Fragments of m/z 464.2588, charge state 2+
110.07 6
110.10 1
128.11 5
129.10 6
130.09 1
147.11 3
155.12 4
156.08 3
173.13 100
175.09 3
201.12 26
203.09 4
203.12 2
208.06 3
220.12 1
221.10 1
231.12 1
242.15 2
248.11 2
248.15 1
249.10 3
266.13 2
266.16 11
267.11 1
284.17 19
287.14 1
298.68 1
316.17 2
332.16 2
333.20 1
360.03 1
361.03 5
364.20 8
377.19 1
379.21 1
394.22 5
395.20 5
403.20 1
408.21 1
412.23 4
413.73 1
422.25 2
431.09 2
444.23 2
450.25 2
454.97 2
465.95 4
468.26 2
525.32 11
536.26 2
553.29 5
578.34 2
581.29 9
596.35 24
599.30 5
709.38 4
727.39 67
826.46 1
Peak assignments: immonium H 110.07, y1-H2O 129.10, y1-NH3 130.09, y1 147.11, a2 173.13, int. MA-CO 175.09, b2 201.12, int. MA 203.09, int. VM-CO 203.12, int. VM 231.12, int. LQ 242.15, int. QH 266.13, y2-H2O 266.16, y2 284.17, y5++ 298.68, int. MAL 316.17, b3 332.16, y6++ 364.20, int. LQH 379.21, y3-H2O 394.22, y3-NH3 395.20, b4 403.20, y3 412.23, y7++ 413.73, int. MALQ 444.23, int. ALQH 450.25, y4 525.32, y5 596.35, y6 727.39, y7 826.46
ID: TVMALQHK
Est. probability: 99%
Could also be: n/a
Mods: none
Monoisotopic mass: 926.5008 Da
Precursor error: +2.5 ppm
Matched intensity: 81%
Order not fixed by the main ion series: none

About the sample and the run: Taxon: Homo sapiens. Acquired with HCD fragmentation.